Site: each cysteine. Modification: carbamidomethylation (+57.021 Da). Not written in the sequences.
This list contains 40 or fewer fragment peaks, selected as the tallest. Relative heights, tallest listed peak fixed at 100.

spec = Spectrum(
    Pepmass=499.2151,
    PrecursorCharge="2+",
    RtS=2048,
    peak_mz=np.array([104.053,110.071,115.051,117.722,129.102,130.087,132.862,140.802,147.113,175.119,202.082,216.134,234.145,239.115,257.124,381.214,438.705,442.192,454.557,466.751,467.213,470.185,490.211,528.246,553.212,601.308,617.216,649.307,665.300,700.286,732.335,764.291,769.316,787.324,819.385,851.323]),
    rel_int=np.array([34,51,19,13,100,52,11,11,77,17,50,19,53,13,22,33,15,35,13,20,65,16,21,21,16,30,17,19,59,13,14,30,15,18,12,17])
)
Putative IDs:
1. GGSMHM[Oxidation]FSK (fairly confident)
2. GGSM[Oxidation]HMFSK (doubtful)
Localization is not certain.
Mods: oxidation on M6; Calculated monoisotopic mass: 996.4157 Da; Mass error: -0.1 ppm; Matched intensity: 79%; Residues the ladder does not order: none
Explained peaks, assuming the first: 147.11 [y1 +K], 234.15 [y2 +S], 381.21 [y3 +F], 528.25 [y4 +M[Oxidation]], 665.30 [y5 +H], 442.19 [y7²⁺ +SM], 115.05 [b2 +GG], 202.08 [b3 +S], 470.19 [b5 +MH], 617.22 [b6 +M[Oxidation]], 764.29 [b7 +F], 851.32 [b8 +S], 129.10 [y1-H2O], 130.09 [y1-NH3], 216.13 [y2-H2O], 601.31 [y5-CH4SO], 819.39 [y7-CH4SO], 700.29 [b7-CH4SO], 467.21 [p-CH4SO²⁺], 490.21 [p-H2O²⁺], 104.05 [Imm-M], 110.07 [Imm-H]

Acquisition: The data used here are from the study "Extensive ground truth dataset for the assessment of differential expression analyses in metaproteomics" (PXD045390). The peptides come from proteins digested with trypsin. Spectra from Orbitrap Exploris 480, fragmentation method HCD.